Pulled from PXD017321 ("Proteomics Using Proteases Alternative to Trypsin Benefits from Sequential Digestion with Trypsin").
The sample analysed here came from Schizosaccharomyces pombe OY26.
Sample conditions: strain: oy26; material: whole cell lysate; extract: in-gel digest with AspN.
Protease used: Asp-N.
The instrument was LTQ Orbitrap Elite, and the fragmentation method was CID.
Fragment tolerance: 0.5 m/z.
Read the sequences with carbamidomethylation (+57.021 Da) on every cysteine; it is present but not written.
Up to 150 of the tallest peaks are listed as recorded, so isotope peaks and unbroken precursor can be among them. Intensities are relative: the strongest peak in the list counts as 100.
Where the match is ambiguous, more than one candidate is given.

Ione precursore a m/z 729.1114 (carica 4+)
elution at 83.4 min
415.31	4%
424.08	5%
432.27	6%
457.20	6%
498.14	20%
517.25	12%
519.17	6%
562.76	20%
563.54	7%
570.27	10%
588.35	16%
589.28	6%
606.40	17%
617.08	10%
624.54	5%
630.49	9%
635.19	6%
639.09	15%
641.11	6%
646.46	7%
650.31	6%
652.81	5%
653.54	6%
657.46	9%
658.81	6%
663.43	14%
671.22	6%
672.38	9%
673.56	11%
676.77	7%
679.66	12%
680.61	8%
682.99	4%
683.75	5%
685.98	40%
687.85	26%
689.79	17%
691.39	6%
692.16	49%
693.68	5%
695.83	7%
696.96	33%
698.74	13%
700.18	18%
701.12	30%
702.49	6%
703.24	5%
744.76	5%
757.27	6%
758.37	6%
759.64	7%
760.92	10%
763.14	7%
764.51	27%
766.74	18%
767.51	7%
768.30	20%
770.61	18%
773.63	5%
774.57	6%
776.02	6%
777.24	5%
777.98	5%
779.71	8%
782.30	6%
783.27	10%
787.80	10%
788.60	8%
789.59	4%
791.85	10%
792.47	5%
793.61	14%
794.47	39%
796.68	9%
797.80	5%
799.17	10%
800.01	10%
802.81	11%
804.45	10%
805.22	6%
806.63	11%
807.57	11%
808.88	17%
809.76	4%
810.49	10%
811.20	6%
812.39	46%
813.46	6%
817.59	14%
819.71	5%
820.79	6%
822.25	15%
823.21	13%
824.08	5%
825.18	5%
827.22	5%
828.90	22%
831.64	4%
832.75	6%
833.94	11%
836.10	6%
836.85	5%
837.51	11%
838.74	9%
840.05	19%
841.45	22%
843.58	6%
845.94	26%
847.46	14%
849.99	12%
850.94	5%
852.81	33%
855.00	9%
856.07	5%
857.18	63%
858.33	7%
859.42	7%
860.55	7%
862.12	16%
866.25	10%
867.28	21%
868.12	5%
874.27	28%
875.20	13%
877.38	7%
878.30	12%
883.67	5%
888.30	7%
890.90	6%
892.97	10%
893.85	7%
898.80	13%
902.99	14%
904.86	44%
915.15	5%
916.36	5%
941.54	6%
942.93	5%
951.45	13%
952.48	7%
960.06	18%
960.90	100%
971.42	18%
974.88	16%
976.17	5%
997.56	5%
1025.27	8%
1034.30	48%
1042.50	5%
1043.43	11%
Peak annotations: 432.27 is y4; 606.40 is y6; 847.46 is y8; 812.39 is y21(3+); 877.38 is b7; 852.81 is b14(2+); 902.99 is b15(2+); 960.90 is b16(2+); 1034.30 is b17(2+); 904.86 is y23(3+) or b23(3+)
First choice: DSNYHFLRPEVSEETDFKLSSTKAL
Certainty: 99%
Mods: none | Chemical formula: C129H197N33O44 | Theoretical neutral mass: 2912.4192 Da | Precursor error: -0.9 ppm | Explained intensity: 18% | Backbone bonds with an ion: 8 of 24 | From protein: Probable 5-methyltetrahydropteroyltriglutamate--homocysteine methyltransferase (met26, Q9UT19) | Residues: 124-148 | Species: Schizosaccharomyces pombe | Neutral mass: 2912.416 Da